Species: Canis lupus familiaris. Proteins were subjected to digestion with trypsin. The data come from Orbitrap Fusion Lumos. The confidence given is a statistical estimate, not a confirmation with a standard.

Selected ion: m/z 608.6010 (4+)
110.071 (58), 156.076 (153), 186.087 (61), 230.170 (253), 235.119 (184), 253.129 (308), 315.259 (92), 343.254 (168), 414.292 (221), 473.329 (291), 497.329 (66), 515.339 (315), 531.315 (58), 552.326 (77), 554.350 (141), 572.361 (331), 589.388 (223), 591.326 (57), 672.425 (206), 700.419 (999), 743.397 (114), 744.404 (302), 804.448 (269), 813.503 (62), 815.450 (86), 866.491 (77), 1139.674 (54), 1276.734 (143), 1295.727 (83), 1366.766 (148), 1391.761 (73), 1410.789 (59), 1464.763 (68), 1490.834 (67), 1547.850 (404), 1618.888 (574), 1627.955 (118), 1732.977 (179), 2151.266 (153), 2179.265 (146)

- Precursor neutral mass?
  Mass (neutral) 2430.375 Da, computed as (m/z − 1.00728) × 4.

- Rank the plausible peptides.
  #1 [TMT6plex]-IATGQIAGVDK[TMT6plex]DGRPLQPH - 99%

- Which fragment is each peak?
  y1 156.076; y2 253.129; y5 591.326; y7 804.448; y9 1276.734; y10 1391.761; y11 1490.834; y12 1547.850; y13 1618.888; y14++ 866.491; b1 343.254; b2 414.292; b3 515.339; b4 572.361; b5 700.419; b6 813.503; b12 1627.955; b17 2179.265; y2-H2O 235.119; b3-H2O 497.329; b4-H2O 554.350; a1 315.259; a5 672.425; a17 2151.266; internal GQ 186.087; imm H 110.071; cleaved tag 230.170

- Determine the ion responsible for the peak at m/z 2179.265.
  You are looking at b17 at m/z 2179.265, which corresponds to the first 17 residues (IATGQIAGVDKDGRPLQ), charge 1+.

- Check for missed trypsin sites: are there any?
  Missed after K11; count 1.